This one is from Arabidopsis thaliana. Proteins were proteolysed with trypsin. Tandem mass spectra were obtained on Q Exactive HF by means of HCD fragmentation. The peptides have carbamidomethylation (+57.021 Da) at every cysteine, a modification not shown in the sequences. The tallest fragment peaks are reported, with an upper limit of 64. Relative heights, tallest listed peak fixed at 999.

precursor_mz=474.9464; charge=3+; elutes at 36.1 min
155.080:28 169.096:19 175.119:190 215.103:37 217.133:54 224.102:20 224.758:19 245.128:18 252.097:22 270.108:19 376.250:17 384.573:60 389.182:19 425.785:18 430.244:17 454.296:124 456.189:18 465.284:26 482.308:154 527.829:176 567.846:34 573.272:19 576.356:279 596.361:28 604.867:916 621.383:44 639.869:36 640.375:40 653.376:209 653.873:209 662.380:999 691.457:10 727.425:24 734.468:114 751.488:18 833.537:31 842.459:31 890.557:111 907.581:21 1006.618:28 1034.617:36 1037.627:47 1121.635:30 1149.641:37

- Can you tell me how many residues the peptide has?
  The peptide has 13 residues.

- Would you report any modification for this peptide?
  Yes, namely deamidation on N2.

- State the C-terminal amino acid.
  Arginine (R)

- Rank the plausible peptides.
  VN[Deamidated]GPFGVIRPPLR
ID confidence: 99%
Lower-ranked matches: n/a

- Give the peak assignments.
  - internal-GP, 155.080
- y1, 175.119
- b2, 215.103
- internal-PF-CO, 217.133
- internal-PF, 245.128
- internal-N[Deamidated]GP, 270.108
- y6++, 376.250
- y10+++, 384.573
- y7++, 425.785
- y8++, 454.296
- y4-NH3, 465.284
- y4, 482.308
- y9++, 527.829
- y10-NH3++, 567.846
- b6, 573.272
- y10++, 576.356
- y11++, 604.867
- y5-NH3, 621.383
- y12-NH3++, 653.873
- y12++, 662.380
- y6-NH3, 734.468
- y6, 751.488
- y7-NH3, 833.537
- y8-NH3, 890.557
- y8, 907.581
- y9-NH3, 1037.627